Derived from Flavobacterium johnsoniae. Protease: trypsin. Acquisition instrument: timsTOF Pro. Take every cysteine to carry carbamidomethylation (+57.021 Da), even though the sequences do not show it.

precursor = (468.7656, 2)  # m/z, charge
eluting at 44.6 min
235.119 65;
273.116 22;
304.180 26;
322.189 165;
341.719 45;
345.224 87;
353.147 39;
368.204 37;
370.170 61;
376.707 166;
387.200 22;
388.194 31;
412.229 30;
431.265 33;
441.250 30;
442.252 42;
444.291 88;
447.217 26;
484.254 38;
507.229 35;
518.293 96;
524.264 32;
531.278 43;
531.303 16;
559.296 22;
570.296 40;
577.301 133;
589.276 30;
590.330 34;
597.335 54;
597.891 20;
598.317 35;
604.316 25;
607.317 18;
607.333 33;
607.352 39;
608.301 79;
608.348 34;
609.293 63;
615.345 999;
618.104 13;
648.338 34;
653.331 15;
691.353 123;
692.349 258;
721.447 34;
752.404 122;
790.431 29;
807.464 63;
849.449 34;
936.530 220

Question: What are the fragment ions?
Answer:
431.265: y4+
518.293: y5+
615.345: y6+
752.404: y7+
376.707: y7++
412.229: y8++
322.189: b3+
577.301: b6+
691.353: b7+
790.431: b8+
597.335: y6-H2O+
598.317: y6-NH3+
304.180: b3-H2O+
559.296: b6-H2O+
387.200: b8-NH3++
936.530: precursor+
235.119: HP internal
370.170: PSAN internal

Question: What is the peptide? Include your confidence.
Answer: IAHPSANVK (confidence 0.99)

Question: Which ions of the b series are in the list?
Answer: b3, b6, b7 and b8.